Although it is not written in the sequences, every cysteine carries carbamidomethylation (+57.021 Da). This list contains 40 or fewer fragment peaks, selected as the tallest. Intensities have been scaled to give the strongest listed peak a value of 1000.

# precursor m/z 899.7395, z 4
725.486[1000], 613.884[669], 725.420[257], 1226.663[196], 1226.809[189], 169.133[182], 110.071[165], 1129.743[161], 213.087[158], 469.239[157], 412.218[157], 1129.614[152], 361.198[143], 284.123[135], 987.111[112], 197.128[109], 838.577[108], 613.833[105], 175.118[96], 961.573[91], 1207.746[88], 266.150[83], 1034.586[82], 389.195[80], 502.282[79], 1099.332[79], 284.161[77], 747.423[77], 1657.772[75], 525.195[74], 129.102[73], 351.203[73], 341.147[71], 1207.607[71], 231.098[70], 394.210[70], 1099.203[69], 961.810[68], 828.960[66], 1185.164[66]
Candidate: ETAPVSQPENKPESKPGPVGPELPPGHIPIQVIR via the M+1 peak, 60%
Interpreted peaks:
m/z 110.071: immonium H
m/z 175.118: y1
m/z 213.087: b2-H2O
m/z 231.098: b2
m/z 266.150: int. PVS-H2O
m/z 284.123: b3-H2O
m/z 284.161: int. PVS
m/z 341.147: int. PEN
m/z 351.203: int. PGPV
m/z 389.195: int. PPGH
m/z 412.218: int. PVSQ
m/z 469.239: int. PENK
m/z 613.884: y11^2

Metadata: Species: Homo sapiens. Sample conditions: clinical group: histologically normal; time: adult; material: colon; extract: SDS-PAGE gel protein fractionation; method: gel fractionation, LTQ Orbitrap Elite; fraction: 10. enzyme=trypsin. Fragmentation | HCD.